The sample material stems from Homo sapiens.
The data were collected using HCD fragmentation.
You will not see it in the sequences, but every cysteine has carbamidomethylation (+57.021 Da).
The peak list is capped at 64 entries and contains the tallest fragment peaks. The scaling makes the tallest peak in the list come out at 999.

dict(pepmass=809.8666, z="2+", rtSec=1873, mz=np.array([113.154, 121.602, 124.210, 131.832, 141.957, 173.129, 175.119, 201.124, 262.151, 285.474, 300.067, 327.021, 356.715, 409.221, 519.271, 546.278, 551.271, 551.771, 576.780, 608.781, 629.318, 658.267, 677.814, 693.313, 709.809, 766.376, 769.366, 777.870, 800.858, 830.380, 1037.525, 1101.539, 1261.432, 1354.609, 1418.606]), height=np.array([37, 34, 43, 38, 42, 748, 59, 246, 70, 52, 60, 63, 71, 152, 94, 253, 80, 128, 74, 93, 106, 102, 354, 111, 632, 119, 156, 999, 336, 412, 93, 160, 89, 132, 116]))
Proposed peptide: TVSDDGTLHM(+15.99)HFSR (prob. 99%)
Modified residues: oxidation on M10 | Calculated monoisotopic mass: 1617.7206 Da | Backbone bonds with an ion: 9 of 13 | Protein: RNA-binding protein NOB1 (NOB1, Q9ULX3) | Protein's organism: Homo sapiens
Peak assignments: 173.129: a2, 175.119: y1, 201.124: b2, 262.151: y2, 409.221: y3, 519.271: y9-64^2+, 546.278: y4, 551.271: y9^2+, 576.780: y10-64^2+, 608.781: y10^2+, 629.318: y5-64, 658.267: b7-18, 677.814: y12-64^2+, 693.313: y5, 709.809: y12^2+, 766.376: y6-64, 777.870: precursor-64^2+, 800.858: precursor-18^2+, 830.380: y6, 1037.525: y9-64, 1101.539: y9, 1354.609: y12-64, 1418.606: y12